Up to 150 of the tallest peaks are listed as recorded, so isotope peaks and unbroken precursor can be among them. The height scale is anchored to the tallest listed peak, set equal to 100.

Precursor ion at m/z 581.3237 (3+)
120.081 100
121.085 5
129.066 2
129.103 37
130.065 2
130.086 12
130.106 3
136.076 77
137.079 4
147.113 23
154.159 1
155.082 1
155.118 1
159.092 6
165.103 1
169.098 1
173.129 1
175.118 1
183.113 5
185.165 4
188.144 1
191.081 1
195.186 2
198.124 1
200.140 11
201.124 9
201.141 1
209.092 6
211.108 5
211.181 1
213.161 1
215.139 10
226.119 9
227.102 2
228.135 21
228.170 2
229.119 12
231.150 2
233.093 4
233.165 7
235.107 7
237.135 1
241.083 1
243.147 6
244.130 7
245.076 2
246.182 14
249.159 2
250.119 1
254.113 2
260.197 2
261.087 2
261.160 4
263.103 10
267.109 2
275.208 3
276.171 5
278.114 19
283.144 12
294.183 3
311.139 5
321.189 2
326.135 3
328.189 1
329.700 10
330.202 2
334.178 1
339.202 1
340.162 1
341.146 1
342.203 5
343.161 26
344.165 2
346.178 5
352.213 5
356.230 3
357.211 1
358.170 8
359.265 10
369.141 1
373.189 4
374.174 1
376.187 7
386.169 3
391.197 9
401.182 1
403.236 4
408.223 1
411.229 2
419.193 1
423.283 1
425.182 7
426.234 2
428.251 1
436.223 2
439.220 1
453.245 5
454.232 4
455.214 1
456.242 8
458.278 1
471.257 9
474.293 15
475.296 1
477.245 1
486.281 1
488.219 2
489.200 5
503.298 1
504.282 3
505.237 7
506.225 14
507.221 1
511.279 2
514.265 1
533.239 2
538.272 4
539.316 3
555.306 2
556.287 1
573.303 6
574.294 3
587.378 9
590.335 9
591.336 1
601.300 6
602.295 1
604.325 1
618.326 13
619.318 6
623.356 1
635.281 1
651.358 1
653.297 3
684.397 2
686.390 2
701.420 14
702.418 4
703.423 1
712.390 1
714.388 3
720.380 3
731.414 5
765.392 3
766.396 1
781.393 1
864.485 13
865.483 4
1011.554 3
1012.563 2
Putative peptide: INKDFIFYNIDIVK
Match confidence: 0.99
Modified residues: none
Elemental formula: C84H128N18O22
Theoretical neutral mass: 1740.9451 Da
Explained intensity: 74%
Cleavages seen: 12 of 13
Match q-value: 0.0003
Order not shown by the fragments: I1-N2
Peak identities: 120.081 is F immonium | 121.085 is F immonium+i | 129.103 is y1-H2O | 130.086 is y1-NH3 | 130.106 is y1-H2O+i | 136.076 is Y immonium | 137.079 is Y immonium+i | 147.113 is y1 | 185.165 is int. IV-CO | 200.140 is a2 | 201.124 is int. ID-CO | 201.141 is a2+i | 211.108 is b2-NH3 | 213.161 is int. IV | 228.135 is b2 | 228.170 is y2-H2O | 229.119 is int. ID | 233.165 is int. FI-CO | 235.107 is int. DF-CO | 243.147 is int. NK | 244.130 is int. KD | 246.182 is y2 | 250.119 is int. YN-CO | 261.160 is int. FI | 263.103 is int. DF | 278.114 is int. YN | 283.144 is int. FY-CO | 311.139 is int. FY | 328.189 is int. DIV | 339.202 is b3-NH3 | 342.203 is int. IDI | 343.161 is int. NID | 344.165 is int. NID+i | 356.230 is b3 | 358.170 is int. NKD | 359.265 is y3 | 376.187 is int. DFI | 391.197 is int. KDF | 425.182 is int. FYN | 453.245 is b4-H2O | 454.232 is b4-NH3 | 471.257 is b4 | 474.293 is y4 | 475.296 is y4+i | 504.282 is int. KDFI | 506.225 is int. YNID | 587.378 is y5 | 590.335 is a5 | 591.336 is a5+i | 601.300 is b5-NH3 | 618.326 is b5 | 684.397 is y6-NH3 | 701.420 is y6 | 702.418 is y6+i | 703.423 is y6+2i | 714.388 is b6-NH3 | 731.414 is b6 | 864.485 is y7 | 865.483 is y7+i | 1011.554 is y8 | 1012.563 is y8+i

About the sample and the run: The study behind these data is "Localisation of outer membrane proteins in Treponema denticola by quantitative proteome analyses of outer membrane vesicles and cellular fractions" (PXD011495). Species: Treponema denticola ATCC 35405. The proteins had been digested by trypsin. Fragmentation: HCD; instrument: Q Exactive.